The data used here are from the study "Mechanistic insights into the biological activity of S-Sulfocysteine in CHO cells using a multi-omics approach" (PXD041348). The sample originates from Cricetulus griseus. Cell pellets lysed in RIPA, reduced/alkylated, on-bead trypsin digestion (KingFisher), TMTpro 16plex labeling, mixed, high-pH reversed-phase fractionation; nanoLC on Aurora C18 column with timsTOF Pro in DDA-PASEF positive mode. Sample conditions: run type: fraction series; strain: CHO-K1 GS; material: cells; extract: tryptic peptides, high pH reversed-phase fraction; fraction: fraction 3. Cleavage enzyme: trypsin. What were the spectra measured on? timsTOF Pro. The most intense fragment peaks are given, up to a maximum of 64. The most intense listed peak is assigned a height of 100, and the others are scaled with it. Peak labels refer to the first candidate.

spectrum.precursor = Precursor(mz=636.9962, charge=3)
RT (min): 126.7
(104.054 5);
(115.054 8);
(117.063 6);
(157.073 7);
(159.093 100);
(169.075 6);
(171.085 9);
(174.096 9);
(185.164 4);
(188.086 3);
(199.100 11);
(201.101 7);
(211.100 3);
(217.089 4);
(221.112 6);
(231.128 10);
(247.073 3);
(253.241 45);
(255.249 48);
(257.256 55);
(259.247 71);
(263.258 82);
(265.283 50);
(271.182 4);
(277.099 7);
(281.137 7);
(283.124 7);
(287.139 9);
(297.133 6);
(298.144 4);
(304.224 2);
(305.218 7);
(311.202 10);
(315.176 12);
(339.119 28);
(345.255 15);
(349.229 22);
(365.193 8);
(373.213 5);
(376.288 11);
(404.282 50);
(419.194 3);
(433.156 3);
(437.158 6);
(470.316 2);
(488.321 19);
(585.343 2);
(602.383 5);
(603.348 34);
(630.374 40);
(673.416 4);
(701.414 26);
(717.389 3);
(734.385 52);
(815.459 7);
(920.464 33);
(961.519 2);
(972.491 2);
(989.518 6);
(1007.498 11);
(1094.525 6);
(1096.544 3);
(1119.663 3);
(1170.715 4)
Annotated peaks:
  488.32 y4
  603.35 y5
  734.39 y6
  920.46 y7
  1007.50 y8
  1094.53 y9
  404.28 b1
  630.37 b3
  701.41 b4
  815.46 b5
  989.52 b7
  585.34 y5-H2O
  972.49 b7-NH3
  376.29 a1
  602.38 a3
  673.42 a4
  961.52 a7
  433.16 int(WMD)
  104.05 Imm-M
  159.09 Imm-W
Peptide: [TMTpro]-VPEANSSWMDTVIR 0.99
PTMs: a TMTpro tag on the N-terminus
Chemical formula: C77[13C]7H134N20[15N]2O26S
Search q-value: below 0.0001
Protein match: Acetyltransferase component of pyruvate dehydrogenase complex (Dlat, G3H2H5)
Protein's organism: Cricetulus griseus
Observed mass: 1907.967 Da
Residues whose order the peaks leave open: P2-E3, T11-R14